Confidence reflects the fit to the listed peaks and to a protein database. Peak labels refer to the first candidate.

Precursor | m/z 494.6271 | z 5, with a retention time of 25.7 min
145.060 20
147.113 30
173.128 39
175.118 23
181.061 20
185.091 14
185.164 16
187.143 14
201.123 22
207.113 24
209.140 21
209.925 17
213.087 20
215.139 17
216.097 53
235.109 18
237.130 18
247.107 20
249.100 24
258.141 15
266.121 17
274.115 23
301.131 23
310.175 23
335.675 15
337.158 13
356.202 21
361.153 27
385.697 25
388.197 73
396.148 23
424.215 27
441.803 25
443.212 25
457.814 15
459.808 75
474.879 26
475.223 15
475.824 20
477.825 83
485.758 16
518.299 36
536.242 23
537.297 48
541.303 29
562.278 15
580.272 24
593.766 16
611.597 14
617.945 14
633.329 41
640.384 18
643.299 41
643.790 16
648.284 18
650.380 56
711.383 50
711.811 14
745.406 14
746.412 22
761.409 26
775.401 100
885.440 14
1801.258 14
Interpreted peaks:
y1 147.113
y4 518.299
y5 633.329
y6 2+ 385.697
y7 2+ 443.212
y9 2+ 536.242
y11 2+ 643.299
y12 2+ 711.811
y12 3+ 474.879
b2 145.060
b3-H2O 274.115
b4-H2O 361.153
Suggested sequence: GSFSIQYTYHVDAN[+0.9840]DHDQSRK
Match confidence: 0.95
Alternative assignments: none
Chemical formula: C106H153N31O38; Calculated mass: 2468.0993 Da; Precursor mass error: -0.1 ppm; Intensity explained: 19%; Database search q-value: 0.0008; Protein's organism: Homo sapiens; Precursor neutral mass: 2468.099 Da

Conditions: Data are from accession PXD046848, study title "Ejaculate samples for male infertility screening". This one is from Homo sapiens. Protein cleavage by trypsin. Analysis was carried out on Q Exactive HF.